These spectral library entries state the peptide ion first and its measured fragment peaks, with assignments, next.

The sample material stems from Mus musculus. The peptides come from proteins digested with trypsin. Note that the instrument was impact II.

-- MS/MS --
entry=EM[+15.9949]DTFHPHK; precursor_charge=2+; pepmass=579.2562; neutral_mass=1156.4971
m/z  Abundance [%]  annotation
167.086  15
178.050  17
185.088  16
191.114  10
195.074  29
196.068  7
207.130  16
213.089  7  b2-CH4SO
223.111  13
225.126  12
235.119  21
243.084  8
252.109  7
259.077  30  b2-H2O
263.070  6
266.159  21  y2-H2O
277.085  16  b2
278.138  11
282.107  12
284.173  74  y2
285.188  11
286.101  7
301.149  11
310.108  12
348.084  14
354.170  14
359.426  18
362.059  14
363.221  11
364.099  10
367.918  8
372.190  14
374.103  11  b3-H2O
381.225  100  y3
384.040  6
384.711  13
391.219  20
394.316  7
399.172  14
411.141  23
423.236  11
428.186  6
429.165  11  b4-CH4SO
432.110  7
442.181  14
456.201  6
472.821  9
473.206  25
475.156  20  b4-H2O
484.062  9
500.291  10
501.205  9
512.259  21
515.234  9
518.286  10  y4
519.904  15
528.213  8
528.278  14
538.257  11
553.254  7
555.259  11
561.791  7
565.299  7
570.259  10  precursor-H2O²⁺
576.206  22
585.255  9
603.318  7
604.204  13
614.279  12
621.810  7
624.226  11
665.353  12  y5
666.154  7
666.373  8
688.223  14
695.278  16
700.349  10
706.385  12
717.165  16
731.274  6
732.271  16
742.268  7
750.287  9
751.326  7
759.279  6  b6-H2O
766.398  15  y6
768.423  7
777.281  14  b6
785.352  7
791.845  11
796.434  8
856.330  9  b7-H2O
863.400  15  y7-H2O
881.434  32  y7
904.463  9
947.373  8
991.435  9
1013.405  6
1029.398  6
1030.457  9
Estimated confidence: 0.99